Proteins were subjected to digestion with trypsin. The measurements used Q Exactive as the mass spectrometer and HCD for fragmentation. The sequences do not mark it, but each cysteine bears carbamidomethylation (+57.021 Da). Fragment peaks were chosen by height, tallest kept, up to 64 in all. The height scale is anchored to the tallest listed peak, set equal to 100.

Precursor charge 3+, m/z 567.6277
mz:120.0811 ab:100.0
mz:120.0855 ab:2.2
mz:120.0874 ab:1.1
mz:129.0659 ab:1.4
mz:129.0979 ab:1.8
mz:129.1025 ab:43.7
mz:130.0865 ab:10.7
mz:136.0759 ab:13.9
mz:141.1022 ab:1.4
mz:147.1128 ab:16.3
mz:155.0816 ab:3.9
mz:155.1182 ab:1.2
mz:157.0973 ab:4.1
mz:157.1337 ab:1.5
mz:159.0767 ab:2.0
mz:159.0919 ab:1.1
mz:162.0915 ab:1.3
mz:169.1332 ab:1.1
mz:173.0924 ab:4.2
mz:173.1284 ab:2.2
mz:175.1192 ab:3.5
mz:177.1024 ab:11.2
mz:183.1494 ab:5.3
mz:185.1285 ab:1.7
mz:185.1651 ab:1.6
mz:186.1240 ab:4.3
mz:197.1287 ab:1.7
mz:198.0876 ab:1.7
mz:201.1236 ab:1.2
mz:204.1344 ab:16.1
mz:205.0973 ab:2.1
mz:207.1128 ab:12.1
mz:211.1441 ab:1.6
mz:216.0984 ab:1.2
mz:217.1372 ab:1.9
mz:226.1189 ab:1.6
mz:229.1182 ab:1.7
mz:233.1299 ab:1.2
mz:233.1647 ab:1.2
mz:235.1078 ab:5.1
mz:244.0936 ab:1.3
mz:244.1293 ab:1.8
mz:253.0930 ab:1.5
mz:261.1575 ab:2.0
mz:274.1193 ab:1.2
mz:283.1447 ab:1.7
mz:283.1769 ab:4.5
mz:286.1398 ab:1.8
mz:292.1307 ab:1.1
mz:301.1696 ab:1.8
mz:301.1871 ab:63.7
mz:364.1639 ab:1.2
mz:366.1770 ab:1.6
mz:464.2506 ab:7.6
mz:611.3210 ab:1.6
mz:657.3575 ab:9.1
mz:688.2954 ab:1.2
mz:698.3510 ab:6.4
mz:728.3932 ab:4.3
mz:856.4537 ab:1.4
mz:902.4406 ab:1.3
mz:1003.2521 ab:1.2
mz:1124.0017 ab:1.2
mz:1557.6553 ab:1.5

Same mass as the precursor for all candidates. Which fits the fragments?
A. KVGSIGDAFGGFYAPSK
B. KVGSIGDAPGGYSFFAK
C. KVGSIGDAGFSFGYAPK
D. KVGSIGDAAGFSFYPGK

Final answer: D, KVGSIGDAAGFSFYPGK. b and y ions with a match: 3 for A, 3 for B, 3 for C and 10 for D.

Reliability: 0.99
What each peak is: 120.0811: Imm-F, 129.0659: int AG, 129.1025: y(1)-H2O, 130.0865: y(1)-NH3, 136.0759: Imm-Y, 147.1128: y(1), 155.0816: int PG, 157.0973: int VG, 173.1284: int SI-CO, 177.1024: int GF-CO, 186.1240: y(2)-H2O, 201.1236: int SI, 204.1344: y(2), 205.0973: int GF, 207.1128: int FS-CO, 211.1441: b(2)-NH3, 226.1189: int VGS-H2O, 235.1078: int FS, 244.0936: int GDA, 244.1293: int VGS, 274.1193: int GFS-H2O, 283.1769: y(3)-H2O, 286.1398: int IGD, 292.1307: int GFS, 301.1871: y(3), 464.2506: y(4), 611.3210: y(5), 657.3575: b(7), 698.3510: y(6), 728.3932: b(8), 856.4537: b(10), 902.4406: y(8)